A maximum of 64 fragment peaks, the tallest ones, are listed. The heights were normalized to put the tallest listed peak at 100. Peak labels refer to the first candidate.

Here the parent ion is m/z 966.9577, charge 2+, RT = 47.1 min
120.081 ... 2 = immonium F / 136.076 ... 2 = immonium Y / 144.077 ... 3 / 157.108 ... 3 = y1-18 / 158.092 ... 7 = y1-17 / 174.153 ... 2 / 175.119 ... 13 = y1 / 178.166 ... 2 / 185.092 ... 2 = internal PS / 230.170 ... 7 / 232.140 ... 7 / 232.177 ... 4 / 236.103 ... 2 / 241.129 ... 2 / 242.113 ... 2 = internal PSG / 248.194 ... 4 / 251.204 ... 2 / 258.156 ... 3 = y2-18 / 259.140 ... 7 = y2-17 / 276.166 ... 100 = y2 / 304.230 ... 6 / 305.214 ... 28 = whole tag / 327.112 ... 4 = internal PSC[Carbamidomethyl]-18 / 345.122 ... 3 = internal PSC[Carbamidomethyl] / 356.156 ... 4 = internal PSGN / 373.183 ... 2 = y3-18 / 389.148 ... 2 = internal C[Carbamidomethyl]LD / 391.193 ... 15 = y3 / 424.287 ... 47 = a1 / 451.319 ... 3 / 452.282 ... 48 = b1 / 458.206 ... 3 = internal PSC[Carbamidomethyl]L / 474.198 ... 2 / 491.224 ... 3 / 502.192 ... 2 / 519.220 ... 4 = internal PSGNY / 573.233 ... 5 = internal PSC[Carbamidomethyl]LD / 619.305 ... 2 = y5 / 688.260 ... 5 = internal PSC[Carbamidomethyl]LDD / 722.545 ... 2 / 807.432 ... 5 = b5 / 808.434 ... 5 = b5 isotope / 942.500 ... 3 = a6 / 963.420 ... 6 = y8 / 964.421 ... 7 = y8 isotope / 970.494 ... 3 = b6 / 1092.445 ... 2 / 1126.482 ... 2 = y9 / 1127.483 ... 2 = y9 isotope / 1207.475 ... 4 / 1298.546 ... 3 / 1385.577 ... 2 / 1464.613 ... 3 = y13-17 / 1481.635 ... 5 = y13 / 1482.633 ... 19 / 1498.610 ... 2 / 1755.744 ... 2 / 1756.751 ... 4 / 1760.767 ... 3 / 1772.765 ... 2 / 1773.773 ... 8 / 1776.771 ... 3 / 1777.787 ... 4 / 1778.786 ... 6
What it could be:
#1 [TMTpro]-FPSGNYPSC[Carbamidomethyl]LDDTR: firm, 99%
Chemical formula: C77[13C]7H126N20[15N]2O28S
Monoisotopic mass: 1931.9008 Da
Mass error: +0.0 ppm
Intensity explained: 75%
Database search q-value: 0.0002
From protein: Glutathione S-transferase LANCL1 (Lancl1, Q9QX69)
Residues: 256-269
Measured neutral mass: 1931.901 Da
Order not fixed by the main ion series: P2-N5, P7-C9, L10-D11

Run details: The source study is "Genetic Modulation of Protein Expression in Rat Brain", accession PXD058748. In terms of species, the sample is from Rattus norvegicus. Enzyme used for proteolysis: trypsin. For these measurements the instrument was Orbitrap Fusion and fragmentation was done by HCD.